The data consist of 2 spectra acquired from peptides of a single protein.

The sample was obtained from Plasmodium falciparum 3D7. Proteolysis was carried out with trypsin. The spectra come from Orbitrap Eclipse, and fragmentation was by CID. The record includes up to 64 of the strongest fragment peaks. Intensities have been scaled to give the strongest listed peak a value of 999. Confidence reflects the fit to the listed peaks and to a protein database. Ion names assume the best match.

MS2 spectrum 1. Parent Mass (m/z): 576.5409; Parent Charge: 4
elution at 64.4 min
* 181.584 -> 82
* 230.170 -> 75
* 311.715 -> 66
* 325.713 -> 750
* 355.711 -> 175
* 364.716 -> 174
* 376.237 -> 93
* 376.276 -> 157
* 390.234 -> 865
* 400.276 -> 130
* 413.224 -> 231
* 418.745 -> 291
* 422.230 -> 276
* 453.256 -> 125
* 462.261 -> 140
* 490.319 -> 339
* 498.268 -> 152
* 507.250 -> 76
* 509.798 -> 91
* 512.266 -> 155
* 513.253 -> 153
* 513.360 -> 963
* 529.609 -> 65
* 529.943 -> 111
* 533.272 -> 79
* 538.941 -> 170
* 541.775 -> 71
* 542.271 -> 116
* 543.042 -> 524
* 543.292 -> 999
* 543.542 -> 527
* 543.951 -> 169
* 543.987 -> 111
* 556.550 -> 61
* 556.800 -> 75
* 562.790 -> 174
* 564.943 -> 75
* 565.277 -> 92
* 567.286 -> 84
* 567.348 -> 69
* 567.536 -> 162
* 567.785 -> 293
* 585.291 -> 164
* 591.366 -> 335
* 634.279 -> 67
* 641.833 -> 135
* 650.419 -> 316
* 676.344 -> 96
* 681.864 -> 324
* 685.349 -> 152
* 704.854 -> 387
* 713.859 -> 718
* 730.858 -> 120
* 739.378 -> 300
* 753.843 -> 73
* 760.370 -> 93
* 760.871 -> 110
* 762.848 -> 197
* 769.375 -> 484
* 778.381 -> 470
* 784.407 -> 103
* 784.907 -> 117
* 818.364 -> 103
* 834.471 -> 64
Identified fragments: b3 = 513.36, b5^2 = 390.23, b4^2 = 325.71, y11-H3PO4^2 = 713.86, y12-H3PO4^2 = 778.38, y2 = 490.32, y3 = 591.37, b11-H3PO4^2 = 681.86, b4 = 650.42, b12-H3PO4^2 = 739.38, b6^2 = 418.75, y5^2 = 422.23, y5-H2O^2 = 413.22, y11^2 = 762.85, y4-H2O^2 = 355.71, y4^2 = 364.72, y8-H3PO4^2 = 585.29, y1 = 376.28, y10-H3PO4^2 = 685.35, b7^2 = 462.26, y9-H3PO4^2 = 641.83, b2 = 400.28, b7-H2O^2 = 453.26, b11^2 = 730.86, y7-NH3^2 = 542.27, y12-H2O^2 = 818.36, b8-H2O^2 = 509.80, intact tag = 230.17, y11-H2O^2 = 753.84, y7-H2O^2 = 541.78, y8^2 = 634.28
Peptide candidates:
1) [+229.1629]-GLLHEGSLS[+79.9663]QEDHTNK[+229.1629], probability 95%

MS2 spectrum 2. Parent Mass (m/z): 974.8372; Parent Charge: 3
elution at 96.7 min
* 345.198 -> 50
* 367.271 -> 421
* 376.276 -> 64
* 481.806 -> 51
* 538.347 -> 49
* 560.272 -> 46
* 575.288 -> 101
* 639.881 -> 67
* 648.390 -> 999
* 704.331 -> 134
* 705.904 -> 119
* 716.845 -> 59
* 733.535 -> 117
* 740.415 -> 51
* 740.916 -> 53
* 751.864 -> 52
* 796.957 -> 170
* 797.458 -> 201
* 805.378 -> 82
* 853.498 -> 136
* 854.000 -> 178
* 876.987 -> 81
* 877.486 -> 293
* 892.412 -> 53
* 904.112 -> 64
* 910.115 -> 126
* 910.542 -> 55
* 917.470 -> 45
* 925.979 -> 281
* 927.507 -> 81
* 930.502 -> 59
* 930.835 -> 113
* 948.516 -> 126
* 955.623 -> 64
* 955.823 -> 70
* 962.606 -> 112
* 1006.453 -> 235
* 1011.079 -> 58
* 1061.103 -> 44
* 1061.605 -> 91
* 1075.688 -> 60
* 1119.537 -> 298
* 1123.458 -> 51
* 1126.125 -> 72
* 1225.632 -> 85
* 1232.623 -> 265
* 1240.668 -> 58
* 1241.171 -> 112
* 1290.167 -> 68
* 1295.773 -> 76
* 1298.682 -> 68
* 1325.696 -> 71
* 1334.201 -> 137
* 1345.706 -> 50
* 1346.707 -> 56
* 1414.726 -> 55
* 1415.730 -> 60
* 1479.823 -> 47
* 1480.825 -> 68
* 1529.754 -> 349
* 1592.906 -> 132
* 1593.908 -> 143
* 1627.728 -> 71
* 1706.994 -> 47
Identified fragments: y7^2 = 648.39, y2^2 = 367.27, b12-H3PO4 = 1529.75, b8 = 1119.54, b9 = 1232.62, b7 = 1006.45, y10-H3PO4^2 iso1 = 797.46, y11-H3PO4^2 iso1 = 854.00, y10-H3PO4^2 = 796.96, y10-H3PO4 iso1 = 1593.91, y11-H3PO4^2 = 853.50, b4 = 704.33, y10-H3PO4 = 1592.91, y8^2 = 705.90, y2 = 733.54, y18-H3PO4^2 iso1 = 1241.17, y4 = 962.61, b3 = 575.29, y15-H3PO4^2 iso1 = 1061.61, b5 = 805.38, y7 = 1295.77, b12 = 1627.73, y9-H3PO4 iso1 = 1480.83, y7-NH3^2 = 639.88, y1 = 376.28, y5 = 1075.69, b11-H3PO4 iso1 = 1415.73, y18-H3PO4^2 = 1240.67, b10 iso1 = 1346.71, b11-H3PO4 = 1414.73, b6 = 892.41, y9-H3PO4^2 iso1 = 740.92, y4^2 = 481.81, y9-H3PO4^2 = 740.42, b10 = 1345.71, b1 = 345.20, y5^2 = 538.35, y9-H3PO4 = 1479.82, y15-H3PO4^2 = 1061.10
Peptide candidates:
1) [+229.1629]-DTEETSNIILS[+79.9663]DGYINDK[+229.1629]K[+229.1629], probability 99%

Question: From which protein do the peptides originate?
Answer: Uncharacterized protein (PF3D7_1138700, Q8IHX8).